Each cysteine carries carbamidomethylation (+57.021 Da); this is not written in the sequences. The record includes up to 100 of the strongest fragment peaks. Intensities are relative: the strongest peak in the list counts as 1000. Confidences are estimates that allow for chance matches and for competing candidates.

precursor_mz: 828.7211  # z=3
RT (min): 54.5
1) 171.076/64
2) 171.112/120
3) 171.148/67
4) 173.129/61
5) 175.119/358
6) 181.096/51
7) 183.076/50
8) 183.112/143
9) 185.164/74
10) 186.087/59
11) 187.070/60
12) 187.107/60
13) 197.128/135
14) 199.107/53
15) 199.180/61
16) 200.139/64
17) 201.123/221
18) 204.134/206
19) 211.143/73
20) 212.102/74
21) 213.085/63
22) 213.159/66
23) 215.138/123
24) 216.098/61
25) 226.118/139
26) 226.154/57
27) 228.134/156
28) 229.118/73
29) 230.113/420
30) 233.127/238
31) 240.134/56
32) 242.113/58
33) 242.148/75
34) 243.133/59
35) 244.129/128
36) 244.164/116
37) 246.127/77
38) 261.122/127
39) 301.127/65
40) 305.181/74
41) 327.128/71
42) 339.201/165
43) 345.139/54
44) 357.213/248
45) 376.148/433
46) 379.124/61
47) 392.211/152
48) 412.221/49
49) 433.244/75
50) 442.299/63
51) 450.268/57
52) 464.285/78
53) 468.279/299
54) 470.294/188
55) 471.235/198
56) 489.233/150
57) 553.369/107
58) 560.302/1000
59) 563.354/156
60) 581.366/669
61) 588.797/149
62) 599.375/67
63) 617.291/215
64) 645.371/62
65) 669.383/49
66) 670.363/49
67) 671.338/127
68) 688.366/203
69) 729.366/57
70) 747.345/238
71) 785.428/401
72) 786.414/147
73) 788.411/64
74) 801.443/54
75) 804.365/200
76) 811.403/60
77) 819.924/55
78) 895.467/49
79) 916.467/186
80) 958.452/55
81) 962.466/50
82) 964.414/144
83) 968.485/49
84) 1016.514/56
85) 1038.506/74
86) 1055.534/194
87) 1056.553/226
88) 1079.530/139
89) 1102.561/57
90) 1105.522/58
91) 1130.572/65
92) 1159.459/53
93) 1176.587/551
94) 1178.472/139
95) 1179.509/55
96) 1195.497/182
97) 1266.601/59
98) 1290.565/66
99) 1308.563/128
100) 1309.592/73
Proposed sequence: HYGIFEGCGSSLPYDLQPASTGK
Chance of being right: 0.99
Formula: C110H162N28O36S; Precursor mass error: -0.5 ppm; Matched intensity: 35%; Backbone bonds with an ion: 13 of 22; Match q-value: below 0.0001; From protein: Arsenite methyltransferase (PHATRDRAFT_39627, B7G968); Residues: 372-394; Order not shown by the fragments: H1-Y2, G3-I4, F5-E6, C8-L12, P18-A19, G22-K23
What each peak is: 560.302 (y6) | 1176.587 (y11) | 376.148 (int(PYD)) | 747.345 (b6) | 617.291 (int(PYDLQ)) | 204.134 (y2) | 688.366 (y7) | 804.365 (b7) | 471.235 (b4) | 916.467 (y9) | 339.201 (int(LQP)) | 392.211 (y4) | 489.233 (int(LPYD)) | 588.797 (y11^2) | 1079.530 (y10) | 1308.563 (b12) | 671.338 (y7-NH3) | 305.181 (y3) | 301.127 (b2) | 187.107 (y2-NH3) | 801.443 (y8)

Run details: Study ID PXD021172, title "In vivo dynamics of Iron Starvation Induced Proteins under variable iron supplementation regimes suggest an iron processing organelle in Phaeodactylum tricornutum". Species sampled: Phaeodactylum tricornutum. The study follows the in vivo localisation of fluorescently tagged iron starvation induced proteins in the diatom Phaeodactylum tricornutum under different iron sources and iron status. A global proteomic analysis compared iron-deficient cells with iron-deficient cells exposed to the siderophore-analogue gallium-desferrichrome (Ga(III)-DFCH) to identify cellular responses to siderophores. Experimental condition: material: cells. The peptides result from digestion with trypsin. The instrument used was Q Exactive Plus.